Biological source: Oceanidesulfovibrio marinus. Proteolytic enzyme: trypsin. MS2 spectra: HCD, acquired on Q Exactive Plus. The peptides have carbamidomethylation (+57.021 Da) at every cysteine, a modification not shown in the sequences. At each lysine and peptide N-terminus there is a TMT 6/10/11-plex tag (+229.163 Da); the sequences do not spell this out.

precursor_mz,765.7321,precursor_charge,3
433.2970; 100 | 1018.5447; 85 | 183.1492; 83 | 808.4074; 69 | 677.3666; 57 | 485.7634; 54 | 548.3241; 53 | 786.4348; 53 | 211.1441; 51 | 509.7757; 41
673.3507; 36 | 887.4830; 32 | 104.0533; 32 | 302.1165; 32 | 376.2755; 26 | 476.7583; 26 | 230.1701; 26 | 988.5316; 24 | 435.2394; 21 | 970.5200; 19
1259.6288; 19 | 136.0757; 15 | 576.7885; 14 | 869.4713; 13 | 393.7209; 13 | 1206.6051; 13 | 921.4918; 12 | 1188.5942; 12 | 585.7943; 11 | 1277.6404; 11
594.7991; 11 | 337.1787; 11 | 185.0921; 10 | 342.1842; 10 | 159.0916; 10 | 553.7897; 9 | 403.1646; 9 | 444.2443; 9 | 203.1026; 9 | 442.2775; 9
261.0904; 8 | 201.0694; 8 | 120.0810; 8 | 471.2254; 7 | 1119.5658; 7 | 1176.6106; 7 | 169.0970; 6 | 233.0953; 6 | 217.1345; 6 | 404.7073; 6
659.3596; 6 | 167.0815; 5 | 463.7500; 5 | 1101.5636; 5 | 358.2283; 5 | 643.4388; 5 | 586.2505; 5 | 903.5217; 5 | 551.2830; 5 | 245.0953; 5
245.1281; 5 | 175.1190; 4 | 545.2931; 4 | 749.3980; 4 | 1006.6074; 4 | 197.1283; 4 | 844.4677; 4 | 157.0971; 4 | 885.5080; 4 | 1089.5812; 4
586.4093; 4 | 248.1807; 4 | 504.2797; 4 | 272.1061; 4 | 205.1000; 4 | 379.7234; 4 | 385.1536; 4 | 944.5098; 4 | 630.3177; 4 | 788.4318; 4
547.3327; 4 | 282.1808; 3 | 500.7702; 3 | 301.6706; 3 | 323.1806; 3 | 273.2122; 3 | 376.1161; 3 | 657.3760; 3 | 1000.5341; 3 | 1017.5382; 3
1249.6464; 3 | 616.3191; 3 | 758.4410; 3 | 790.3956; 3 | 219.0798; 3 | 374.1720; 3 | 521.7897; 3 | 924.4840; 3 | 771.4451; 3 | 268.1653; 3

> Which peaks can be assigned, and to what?
104.05  imm(M)
159.09  imm(W)
169.10  AP internal
183.15  PI-CO internal
185.09  TT-H2O internal
201.07  MS-H2O internal
203.10  TT internal
205.10  TM-CO internal
211.14  PI internal
219.08  MS internal
230.17  tag ion
233.10  TM internal
261.09  ME internal
282.18  API internal
342.18  PIM internal
358.23  b1
374.17  IME internal
376.12  MED internal
376.28  y1
404.71  y5(2+)
433.30  y2
471.23  PIME internal
500.77  y7-H2O(2+)
509.78  y7(2+)
545.29  y8(2+)
548.32  y3
586.25  PIMED internal
659.36  y4-H2O
673.35  b3
677.37  y4
758.44  a4
786.43  b4
790.40  y5-H2O
808.41  y5
869.47  b5-H2O
887.48  b5
921.49  y6
970.52  b6-H2O
988.53  b6
1000.53  y7-H2O
1018.54  y7
1089.58  y8
1101.56  b7-H2O
1119.57  b7
1176.61  y9
1188.59  b8-H2O
1206.61  b8
1249.65  a9
1259.63  b9-H2O
1277.64  b9

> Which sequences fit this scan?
{"QEWLTTMSAPIMEDGK": "99%"}

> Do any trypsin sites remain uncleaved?
Count: 0.